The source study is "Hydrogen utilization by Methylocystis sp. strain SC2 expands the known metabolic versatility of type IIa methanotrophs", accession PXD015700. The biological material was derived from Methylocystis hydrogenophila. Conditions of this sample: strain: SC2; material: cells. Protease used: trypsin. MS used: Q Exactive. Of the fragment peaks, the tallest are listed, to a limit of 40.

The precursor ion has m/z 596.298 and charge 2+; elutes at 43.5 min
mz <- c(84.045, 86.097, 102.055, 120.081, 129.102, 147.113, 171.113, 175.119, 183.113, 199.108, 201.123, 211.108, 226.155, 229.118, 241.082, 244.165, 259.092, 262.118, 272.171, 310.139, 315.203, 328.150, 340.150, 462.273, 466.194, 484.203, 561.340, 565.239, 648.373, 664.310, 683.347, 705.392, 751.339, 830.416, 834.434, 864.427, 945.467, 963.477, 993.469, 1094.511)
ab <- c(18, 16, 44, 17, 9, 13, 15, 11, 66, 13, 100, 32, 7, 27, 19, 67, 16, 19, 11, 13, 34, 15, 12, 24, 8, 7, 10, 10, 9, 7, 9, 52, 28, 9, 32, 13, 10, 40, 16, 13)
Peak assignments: y1 at 147.113; y2 at 244.165; y3 at 315.203; y4 at 462.273; y5 at 561.340; y6 at 648.373; y7 at 705.392; y8 at 834.434; y9 at 963.477; b2 at 229.118; y1-H2O at 129.102; y2-H2O at 226.155; y9-H2O at 945.467; b2-H2O at 211.108; b3-H2O at 340.150; a1 at 102.055; a2 at 201.123; internal-EE-H2O at 241.082; internal-EE at 259.092; immonium E-H2O at 84.045; immonium F at 120.081
Proposed sequence: EVEEGSVFAPK (prob. 99%)
Elemental formula: C53H82N12O19; Explained intensity: 66%; Cleavages seen: 9 of 10; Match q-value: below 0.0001; Source protein: Phosphoribosyl-AMP cyclohydrolase (hisI, A0A3G8M495); Position in protein: 7-17; Order not fixed by the main ion series: E1-V2